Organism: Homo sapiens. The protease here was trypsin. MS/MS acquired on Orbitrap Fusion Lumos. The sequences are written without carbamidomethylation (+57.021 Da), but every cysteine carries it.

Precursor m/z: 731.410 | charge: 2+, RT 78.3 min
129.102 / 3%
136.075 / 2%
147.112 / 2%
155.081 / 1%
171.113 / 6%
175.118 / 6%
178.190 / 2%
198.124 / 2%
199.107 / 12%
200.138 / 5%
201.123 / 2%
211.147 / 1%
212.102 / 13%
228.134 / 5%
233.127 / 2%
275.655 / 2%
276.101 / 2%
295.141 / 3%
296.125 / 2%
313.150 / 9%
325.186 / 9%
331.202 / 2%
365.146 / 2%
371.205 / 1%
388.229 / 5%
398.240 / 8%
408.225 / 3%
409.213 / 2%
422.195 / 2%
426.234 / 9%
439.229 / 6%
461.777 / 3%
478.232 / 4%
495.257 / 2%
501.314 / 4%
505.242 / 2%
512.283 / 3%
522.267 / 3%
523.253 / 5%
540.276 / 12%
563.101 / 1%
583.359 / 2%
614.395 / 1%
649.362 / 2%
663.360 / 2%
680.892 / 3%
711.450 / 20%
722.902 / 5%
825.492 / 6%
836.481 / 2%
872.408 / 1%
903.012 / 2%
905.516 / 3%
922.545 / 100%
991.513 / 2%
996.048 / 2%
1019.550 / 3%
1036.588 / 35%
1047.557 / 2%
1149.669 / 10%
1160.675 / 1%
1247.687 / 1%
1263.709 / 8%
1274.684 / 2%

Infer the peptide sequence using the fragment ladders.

Precursor neutral mass is 1460.805 Da (m/z 731.410, charge state 2+).

Stepping through the y ions from the C-terminus, beginning from water plus a proton (19.018):
y1 175.118: +156.100 = R
y3 388.229: +213.111 = a mass that would fit G + R, or N + V
y4 501.314: +113.085 = L/I
y5 614.395: +113.081 = L/I
y6 711.450: +97.055 = P
y7 825.492: +114.042 = N
y8 922.545: +97.053 = P
y9 1036.588: +114.043 = N
y10 1149.669: +113.081 = L/I
y11 1263.709: +114.040 = N
Between the last y ion and the whole peptide (MH+): 198.10 = a mass that would fit P + T

For the b series, read from the N-terminus and start from a proton (1.007):
b2 199.107: +198.100 = a mass that would fit P + T
b3 313.150: +114.043 = N
b4 426.234: +113.084 = L/I
b5 540.276: +114.042 = N

Result: <198.100>NLNPNPLL<213.111>R, incomplete where a mass is shown. Any L could be I.

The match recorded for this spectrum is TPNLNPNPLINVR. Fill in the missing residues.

The gap of 198.100 is TP, calculated 198.100.
The gap of 213.111 is NV, calculated 213.111.
Total: 1460.810 Da calculated, 1460.805 Da from the precursor.

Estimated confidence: 99%
Labelled peaks:
171.113: a_2
175.118: y_1
199.107: b_2
200.138: int(NL-CO)
212.102: int(PN)
228.134: int(NL)
295.141: b_3-H2O
296.125: b_3-NH3
313.150: b_3
325.186: int(PNL)
371.205: y_3-NH3
388.229: y_3
398.240: a_4
408.225: b_4-H2O
426.234: b_4
439.229: int(PNLN)
461.777: y_8++
501.314: y_4
512.283: a_5
522.267: b_5-H2O
523.253: b_5-NH3
540.276: b_5
614.395: y_5
649.362: int(PNPLIN)
680.892: y_12++
711.450: y_6
722.902: parent-NH3++
825.492: y_7
905.516: y_8-NH3
922.545: y_8
1036.588: y_9
1149.669: y_10
1263.709: y_11